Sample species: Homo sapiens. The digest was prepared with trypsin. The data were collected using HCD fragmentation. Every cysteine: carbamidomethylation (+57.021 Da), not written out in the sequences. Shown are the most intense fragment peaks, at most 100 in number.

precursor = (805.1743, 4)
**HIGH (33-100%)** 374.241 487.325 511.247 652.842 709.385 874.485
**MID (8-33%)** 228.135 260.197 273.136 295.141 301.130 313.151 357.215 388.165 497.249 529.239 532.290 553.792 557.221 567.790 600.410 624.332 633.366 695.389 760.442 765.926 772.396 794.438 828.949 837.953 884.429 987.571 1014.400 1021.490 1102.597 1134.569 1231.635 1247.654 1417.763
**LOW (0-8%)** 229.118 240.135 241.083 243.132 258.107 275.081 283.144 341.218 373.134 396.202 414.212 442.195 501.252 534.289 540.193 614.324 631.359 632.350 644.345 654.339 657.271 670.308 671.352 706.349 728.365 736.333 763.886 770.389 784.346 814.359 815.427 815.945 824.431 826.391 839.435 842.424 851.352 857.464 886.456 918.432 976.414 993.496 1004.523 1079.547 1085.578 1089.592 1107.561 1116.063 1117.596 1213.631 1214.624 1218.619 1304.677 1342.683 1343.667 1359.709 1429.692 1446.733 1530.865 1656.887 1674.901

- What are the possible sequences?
  HYLDQLNHILGILGSPSQEDLNCIINLK (almost certain)

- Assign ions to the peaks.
  228.135 (LN internal), 229.118 (LD internal), 260.197 (y2), 273.136 (a2), 275.081 (NC internal), 295.141 (PSQ-H2O internal), 301.130 (b2), 313.151 (PSQ internal), 341.218 (IIN internal), 357.215 (y3-NH3), 373.134 (QED internal), 374.241 (y3), 388.165 (LNC internal), 396.202 (b3-H2O), 414.212 (b3), 442.195 (PSQE internal), 487.325 (y4), 501.252 (LNCI internal), 511.247 (b8^2+), 529.239 (b4), 557.221 (PSQED internal), 567.790 (b9^2+), 600.410 (y5), 624.332 (b10^2+), 652.842 (b11^2+), 670.308 (PSQEDL internal), 671.352 (y11-H2O^2+), 709.385 (b12^2+), 760.442 (y6), 763.886 (y13-NH3^2+), 765.926 (b13^2+), 770.389 (b6), 772.396 (y13^2+), 794.438 (b14^2+), 828.949 (b15-H2O^2+), 837.953 (b15^2+), 857.464 (y7-NH3), 874.485 (y7), 884.429 (b7), 987.571 (y8), 993.496 (a8), 1021.490 (b8), 1085.578 (y9-NH3), 1102.597 (y9), 1116.063 (b20^2+), 1134.569 (b9), 1213.631 (y10-H2O), 1214.624 (y10-H2O iso1), 1231.635 (y10), 1247.654 (b10), 1304.677 (b11), 1342.683 (y11-NH3), 1359.709 (y11), 1417.763 (b12), 1429.692 (y12-NH3), 1446.733 (y12), 1656.887 (b15-H2O), 1674.901 (b15)

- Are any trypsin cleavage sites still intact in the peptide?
  The peptide contains none.